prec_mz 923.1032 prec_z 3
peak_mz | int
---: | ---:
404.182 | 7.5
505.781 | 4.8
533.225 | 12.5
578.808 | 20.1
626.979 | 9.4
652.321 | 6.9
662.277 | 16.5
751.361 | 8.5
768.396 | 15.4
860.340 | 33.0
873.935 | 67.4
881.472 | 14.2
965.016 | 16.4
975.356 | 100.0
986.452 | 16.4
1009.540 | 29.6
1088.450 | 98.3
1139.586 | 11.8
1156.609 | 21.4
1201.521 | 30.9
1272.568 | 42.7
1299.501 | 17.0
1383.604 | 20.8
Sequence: LVQGGGAANLQFIQALLDS[Phospho]EEENDR - 0.99
Modified residues: phosphorylation on S19; Calculated monoisotopic mass: 2766.2862 Da; Mass error: +0.6 ppm; Explained intensity: 74%; Bonds covered: 8 of 24; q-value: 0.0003; Neutral mass: 2766.288 Da; Order not fixed by the main ion series: L1-N9, I13-A15, L16-E20, N23-R25
Interpreted peaks: {"404.182": "y3+", "533.225": "y4+", "662.277": "y5+", "1299.501": "y10+", "768.396": "b9+", "881.472": "b10+", "1009.540": "b11+", "1156.609": "b12+", "860.340": "y7-H3PO4+", "975.356": "y8-H3PO4+", "1088.450": "y9-H3PO4+", "1201.521": "y10-H3PO4+", "1272.568": "y11-H3PO4+", "751.361": "b9-NH3+", "1139.586": "b12-NH3+"}

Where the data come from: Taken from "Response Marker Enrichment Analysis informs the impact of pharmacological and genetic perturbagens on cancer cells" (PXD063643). Derived from Homo sapiens. Recorded for this sample: strain: P31/FUJ; material: acute myeloid leukaemia cell line cells; health: acute myeloid leukaemia; treatment: cytarabine; dose: 2 µM; time: 2 h; extract: phosphopeptide enrichment (TiO2). Proteins were digested with trypsin. Measurements were performed with Q Exactive as the instrument.